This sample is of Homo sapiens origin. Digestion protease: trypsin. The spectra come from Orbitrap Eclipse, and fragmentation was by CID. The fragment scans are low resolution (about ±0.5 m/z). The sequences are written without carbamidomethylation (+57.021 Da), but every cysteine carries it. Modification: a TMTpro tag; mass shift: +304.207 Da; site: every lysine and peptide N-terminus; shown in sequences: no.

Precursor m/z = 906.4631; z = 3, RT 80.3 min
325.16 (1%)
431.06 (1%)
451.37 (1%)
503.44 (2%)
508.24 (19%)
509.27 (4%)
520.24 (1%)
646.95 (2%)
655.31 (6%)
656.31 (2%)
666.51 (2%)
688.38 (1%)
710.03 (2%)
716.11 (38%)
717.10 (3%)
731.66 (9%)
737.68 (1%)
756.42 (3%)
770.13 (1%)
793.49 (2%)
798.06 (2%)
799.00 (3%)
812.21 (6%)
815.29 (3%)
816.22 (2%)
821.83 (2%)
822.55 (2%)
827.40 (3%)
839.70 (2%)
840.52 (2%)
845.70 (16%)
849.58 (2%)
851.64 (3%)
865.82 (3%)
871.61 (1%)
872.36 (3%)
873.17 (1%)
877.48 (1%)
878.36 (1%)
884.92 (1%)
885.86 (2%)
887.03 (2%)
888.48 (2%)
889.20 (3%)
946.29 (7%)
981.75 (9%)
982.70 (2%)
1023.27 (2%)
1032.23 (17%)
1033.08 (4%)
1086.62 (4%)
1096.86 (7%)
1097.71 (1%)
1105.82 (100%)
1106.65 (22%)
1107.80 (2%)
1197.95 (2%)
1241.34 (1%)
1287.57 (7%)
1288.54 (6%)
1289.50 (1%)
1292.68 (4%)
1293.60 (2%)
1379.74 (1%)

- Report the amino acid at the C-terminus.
  Phenylalanine, symbol F.

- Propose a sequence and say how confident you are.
  1. ETVSQRPGATVPTDFATFPSSAF [99%]

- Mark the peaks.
  503.44,b_6 2+
508.24,y_5
509.27,y_5 iso1
655.31,y_6
656.31,y_6 iso1
716.11,b_11 2+
756.42,y_7
815.29,b_13 2+
827.40,y_8
872.36,b_14 2+
946.29,b_15 2+
981.75,b_16 2+
1032.23,b_17 2+
1105.82,b_18 2+
1287.57,y_12
1288.54,y_12 iso1

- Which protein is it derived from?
  Dynactin subunit 1 (DCTN1, Q14203), residues 1209 to 1231.

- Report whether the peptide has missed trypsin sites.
  Zero.

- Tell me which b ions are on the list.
  b6, b11, b13, b14, b15, b16, b17 and b18.